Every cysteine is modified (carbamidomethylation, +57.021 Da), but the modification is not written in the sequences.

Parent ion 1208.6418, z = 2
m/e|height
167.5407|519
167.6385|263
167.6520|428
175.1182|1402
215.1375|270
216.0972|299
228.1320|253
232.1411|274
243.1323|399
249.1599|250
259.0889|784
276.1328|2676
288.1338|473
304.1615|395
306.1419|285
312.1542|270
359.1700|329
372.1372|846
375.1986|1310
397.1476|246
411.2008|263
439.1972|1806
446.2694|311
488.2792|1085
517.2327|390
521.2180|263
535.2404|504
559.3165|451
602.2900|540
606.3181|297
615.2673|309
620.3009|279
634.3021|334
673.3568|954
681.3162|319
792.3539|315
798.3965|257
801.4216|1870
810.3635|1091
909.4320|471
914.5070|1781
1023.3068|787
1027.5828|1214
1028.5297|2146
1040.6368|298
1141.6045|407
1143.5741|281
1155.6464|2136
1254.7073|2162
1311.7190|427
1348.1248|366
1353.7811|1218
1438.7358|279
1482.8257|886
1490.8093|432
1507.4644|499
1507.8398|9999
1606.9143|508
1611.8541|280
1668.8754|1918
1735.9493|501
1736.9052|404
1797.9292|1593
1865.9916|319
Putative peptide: FQYLEEVPVGLLPNLEELTGR
Confidence in the match: 0.99
Could also be: none
Modified residues: none | Elemental formula: C111H174N26O34 | Monoisotopic mass: 2415.2686 Da | Order taken from the database: F1-Q2, L4-E5, P8-V9, P13-E17, L18-T19
Peak identities: y_1 (175.1182), internal LT (215.1375), internal NL (228.1320), y_2 (232.1411), internal LE (243.1323), internal EE (259.0889), b_2 (276.1328), a_3 (411.2008), b_3 (439.1972), y_4 (446.2694), internal YLEE (535.2404), b_5 (681.3162), b_6-H2O (792.3539), b_6 (810.3635), b_7 (909.4320), y_9 (1028.5297), y_10 (1141.6045), y_11 (1254.7073), y_12 (1311.7190), y_14-NH3 (1490.8093), y_14 (1507.8398), y_15 (1606.9143), y_16 (1735.9493)
Further peaks fit a co-eluting peptide: GFTASGVEGEEVVQLLQNALAER (2+, m/z 1209.12): y_2 (304.1615), b_3 (306.1419), y_3 (375.1986), y_4 (488.2792), y_5 (559.3165), b_7 (620.3009), y_6 (673.3568), y_7 (801.4216), y_8 (914.5070), y_9 (1027.5828), y_10 (1155.6464), y_12 (1353.7811), y_13 (1482.8257), y_14 (1611.8541), y_15 (1668.8754), y_16 (1797.9292)

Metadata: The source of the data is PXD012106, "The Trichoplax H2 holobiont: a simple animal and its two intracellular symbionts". Taxon: Trichoplax sp. H2. Sample details: material: whole animals. Digestion was done with trypsin. The fragmentation method was HCD, and the measurements were made on Q Exactive.